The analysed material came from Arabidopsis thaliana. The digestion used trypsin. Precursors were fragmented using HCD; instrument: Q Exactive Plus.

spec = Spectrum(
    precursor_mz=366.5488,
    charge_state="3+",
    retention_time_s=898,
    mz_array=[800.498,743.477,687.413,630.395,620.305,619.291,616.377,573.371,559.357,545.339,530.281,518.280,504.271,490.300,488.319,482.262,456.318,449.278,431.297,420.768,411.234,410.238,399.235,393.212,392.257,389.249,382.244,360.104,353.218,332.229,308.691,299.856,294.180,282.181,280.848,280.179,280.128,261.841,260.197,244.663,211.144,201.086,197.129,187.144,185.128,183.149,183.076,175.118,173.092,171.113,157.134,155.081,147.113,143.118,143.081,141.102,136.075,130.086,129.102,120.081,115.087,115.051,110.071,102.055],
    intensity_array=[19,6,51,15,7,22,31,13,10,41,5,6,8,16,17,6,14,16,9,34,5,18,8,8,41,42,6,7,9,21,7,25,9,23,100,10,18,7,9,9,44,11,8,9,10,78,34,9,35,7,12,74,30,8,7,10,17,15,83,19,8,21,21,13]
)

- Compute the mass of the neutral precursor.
  Computed: 1096.625 Da. Method: (m/z − 1.00728) × 3.

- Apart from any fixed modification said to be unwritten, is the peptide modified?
  Yes. Modification entry: a diglycine remnant of ubiquitin on K9.

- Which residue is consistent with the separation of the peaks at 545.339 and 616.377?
  Observed 71.038, residue mass 71.037, matched to alanine (A).

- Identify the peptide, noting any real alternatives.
  EAPLAAGVK[+114.0429]K
Estimated probability: 99%
Other candidates: -

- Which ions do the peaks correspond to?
  147.11 [y1], 389.25 [y2], 488.32 [y3], 244.66 [y3 2+], 545.34 [y4], 616.38 [y5], 308.69 [y5 2+], 687.41 [y6], 800.50 [y7], 449.28 [y8 2+], 299.86 [y8 3+], 201.09 [b2], 482.26 [b5], 129.10 [y1-H2O], 130.09 [y1-NH3], 183.08 [b2-H2O], 280.13 [b3-H2O], 393.21 [b4-H2O], 102.06 [a1], 173.09 [a2], 282.18 [internal-APL], 353.22 [internal-APLA], 399.24 [internal-GVK[+114.0429]], 410.24 [internal-PLAAG]